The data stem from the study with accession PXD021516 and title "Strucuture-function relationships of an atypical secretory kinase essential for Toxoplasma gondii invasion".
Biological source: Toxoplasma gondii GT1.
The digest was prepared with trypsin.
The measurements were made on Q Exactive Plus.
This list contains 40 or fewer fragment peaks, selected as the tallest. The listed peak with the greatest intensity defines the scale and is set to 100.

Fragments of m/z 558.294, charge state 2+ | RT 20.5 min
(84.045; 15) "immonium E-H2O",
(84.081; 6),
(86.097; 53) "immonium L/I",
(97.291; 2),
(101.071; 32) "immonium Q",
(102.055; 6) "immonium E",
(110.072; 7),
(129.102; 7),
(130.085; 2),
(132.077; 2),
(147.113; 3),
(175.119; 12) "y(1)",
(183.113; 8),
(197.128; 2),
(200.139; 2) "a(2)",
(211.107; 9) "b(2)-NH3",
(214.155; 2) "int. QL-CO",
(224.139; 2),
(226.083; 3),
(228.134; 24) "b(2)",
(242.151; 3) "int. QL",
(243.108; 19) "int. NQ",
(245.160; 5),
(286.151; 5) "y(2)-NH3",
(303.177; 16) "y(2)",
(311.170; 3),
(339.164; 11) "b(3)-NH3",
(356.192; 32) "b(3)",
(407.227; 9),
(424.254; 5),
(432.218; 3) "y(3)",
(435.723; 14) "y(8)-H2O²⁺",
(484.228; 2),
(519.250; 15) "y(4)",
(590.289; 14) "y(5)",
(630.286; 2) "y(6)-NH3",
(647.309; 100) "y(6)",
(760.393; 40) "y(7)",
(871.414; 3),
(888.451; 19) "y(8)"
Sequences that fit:
1. LNQLGASEQR	99%
Modified residues: none
Chemical formula: C45H78N16O17
Calculated monoisotopic mass: 1114.5731 Da
Intensity explained: 86%
Measured neutral mass: 1114.573 Da
Order taken from the database: L1-N2